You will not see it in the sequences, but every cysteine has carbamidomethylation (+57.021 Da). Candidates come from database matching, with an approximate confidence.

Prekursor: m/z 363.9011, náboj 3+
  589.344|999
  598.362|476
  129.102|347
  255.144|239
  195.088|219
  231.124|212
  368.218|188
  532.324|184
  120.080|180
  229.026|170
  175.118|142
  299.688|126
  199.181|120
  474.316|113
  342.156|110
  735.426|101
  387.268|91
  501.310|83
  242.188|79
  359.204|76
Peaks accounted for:
* 175.118 = y1
* 387.268 = y3
* 501.310 = y4
* 598.362 = y5
* 299.688 = y5^2
* 735.426 = y6
* 368.218 = y6^2
* 474.316 = b4-H2O
* 199.181 = a2
Interpretation: LLKHPNIVR
Probability correct: 0.99
Modifications: none | Chemical formula: C50H88N16O11 | Theoretical neutral mass: 1088.6818 Da | Mass error: -0.3 ppm | Bond coverage: 5 of 8 | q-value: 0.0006 | Precursor neutral mass: 1088.681 Da

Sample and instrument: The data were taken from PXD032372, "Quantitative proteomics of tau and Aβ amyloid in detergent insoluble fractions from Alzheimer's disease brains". The sample was sourced from Homo sapiens. Recorded for this sample: material: frontal cortex; clinical group: Alzheimer's disease. Proteolysis was carried out with trypsin. Acquired on Orbitrap Eclipse with HCD.